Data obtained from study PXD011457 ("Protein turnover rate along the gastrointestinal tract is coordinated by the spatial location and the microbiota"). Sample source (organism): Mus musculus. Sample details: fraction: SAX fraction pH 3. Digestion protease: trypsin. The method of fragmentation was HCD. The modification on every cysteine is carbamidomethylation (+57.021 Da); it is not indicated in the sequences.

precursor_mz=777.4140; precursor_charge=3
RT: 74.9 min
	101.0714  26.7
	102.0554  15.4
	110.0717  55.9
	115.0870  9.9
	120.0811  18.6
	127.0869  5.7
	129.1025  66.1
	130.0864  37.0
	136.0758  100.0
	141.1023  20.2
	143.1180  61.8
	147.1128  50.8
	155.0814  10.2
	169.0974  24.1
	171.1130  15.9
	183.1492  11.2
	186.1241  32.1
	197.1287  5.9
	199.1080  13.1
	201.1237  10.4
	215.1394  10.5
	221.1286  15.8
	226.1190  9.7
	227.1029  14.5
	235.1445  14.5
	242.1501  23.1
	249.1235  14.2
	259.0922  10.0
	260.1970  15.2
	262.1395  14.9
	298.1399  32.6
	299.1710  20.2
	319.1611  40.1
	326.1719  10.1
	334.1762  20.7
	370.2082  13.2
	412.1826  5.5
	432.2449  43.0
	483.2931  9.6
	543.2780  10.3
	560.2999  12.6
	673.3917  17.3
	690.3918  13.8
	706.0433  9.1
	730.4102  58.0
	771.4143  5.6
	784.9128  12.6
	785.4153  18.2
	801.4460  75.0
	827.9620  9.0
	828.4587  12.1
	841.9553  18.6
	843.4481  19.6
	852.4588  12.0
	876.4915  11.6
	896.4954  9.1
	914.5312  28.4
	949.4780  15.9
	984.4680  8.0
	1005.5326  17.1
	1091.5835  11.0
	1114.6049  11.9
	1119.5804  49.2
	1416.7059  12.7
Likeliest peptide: GIYVTRVSEGGPAEIAGLQIGDK
Match probability: 99%
Alternative assignments: none
Modified residues: none | Bonds covered: 16 of 22 | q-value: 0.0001 | Source protein: Tax1-binding protein 3 (Tax1bp3, Q9DBG9) | Protein's organism: Mus musculus | Residues whose order the peaks leave open: G1-I2, V4-R6, V7-S8, A13-E14
Identified fragments: 101.0714 -> immonium Q, 102.0554 -> immonium E, 127.0869 -> int. GP-CO, 129.1025 -> y1-H2O+, 130.0864 -> y1-NH3+, 136.0758 -> immonium Y, 141.1023 -> int. PA-CO, 143.1180 -> a2+, 147.1128 -> y1+, 155.0814 -> int. GP, 169.0974 -> int. PA, 171.1130 -> b2+, 201.1237 -> int. VT, 226.1190 -> int. GPA, 242.1501 -> int. LQ, 262.1395 -> y2+, 298.1399 -> int. PAE, 299.1710 -> int. GLQ, 319.1611 -> y3+, 334.1762 -> b3+, 370.2082 -> int. AGLQ, 432.2449 -> y4+, 543.2780 -> y5-NH3+, 560.2999 -> y5+, 673.3917 -> y6+, 690.3918 -> b6+, 730.4102 -> y7+, 771.4143 -> precursor-H2O+++, 801.4460 -> y8+, 876.4915 -> b8+, 914.5312 -> y9+, 1005.5326 -> b9+, 1091.5835 -> a11+, 1114.6049 -> y11+, 1119.5804 -> b11+, 1416.7059 -> b14+